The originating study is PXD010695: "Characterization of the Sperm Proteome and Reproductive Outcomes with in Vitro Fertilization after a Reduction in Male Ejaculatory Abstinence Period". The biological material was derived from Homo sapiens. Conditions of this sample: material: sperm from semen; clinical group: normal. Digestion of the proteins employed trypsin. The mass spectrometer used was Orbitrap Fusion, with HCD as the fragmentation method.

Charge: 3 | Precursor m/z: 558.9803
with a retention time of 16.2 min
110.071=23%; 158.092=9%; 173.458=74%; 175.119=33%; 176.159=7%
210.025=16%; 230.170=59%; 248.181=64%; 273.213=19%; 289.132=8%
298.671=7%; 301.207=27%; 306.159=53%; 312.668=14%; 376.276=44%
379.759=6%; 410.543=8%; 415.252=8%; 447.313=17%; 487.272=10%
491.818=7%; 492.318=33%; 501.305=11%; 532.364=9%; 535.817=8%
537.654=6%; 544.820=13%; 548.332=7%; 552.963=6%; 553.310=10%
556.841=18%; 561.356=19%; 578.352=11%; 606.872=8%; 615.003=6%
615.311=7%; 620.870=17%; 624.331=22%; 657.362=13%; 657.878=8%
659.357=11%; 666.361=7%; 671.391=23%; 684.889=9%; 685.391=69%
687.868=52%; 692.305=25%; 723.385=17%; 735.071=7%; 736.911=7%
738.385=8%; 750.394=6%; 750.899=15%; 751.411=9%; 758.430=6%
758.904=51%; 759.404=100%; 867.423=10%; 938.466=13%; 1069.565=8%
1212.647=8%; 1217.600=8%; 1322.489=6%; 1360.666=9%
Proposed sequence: [TMT6plex]-APLK[TMT6plex]DEQEMR 99%
Modified residues: a TMT 6/10/11-plex tag on the N-terminus and a TMT 6/10/11-plex tag on K4
Monoisotopic mass: 1673.9176 Da
Explained intensity: 36%
From protein: E3 ubiquitin-protein ligase MYCBP2 (MYCBP2, O75592)
Protein's organism: Homo sapiens
Observed mass: 1673.919 Da
Residues the ladder does not order: P2-D5
Interpreted peaks: 175.119 [y1] | 306.159 [y2] | 692.305 [y5] | 687.868 [y9++] | 301.207 [b1] | 492.318 [b5++] | 556.841 [b6++] | 620.870 [b7++] | 685.391 [b8++] | 158.092 [y1-NH3] | 289.132 [y2-NH3] | 548.332 [b6-NH3++] | 273.213 [a1] | 553.310 [prec-NH3+++] | 230.170 [whole tag]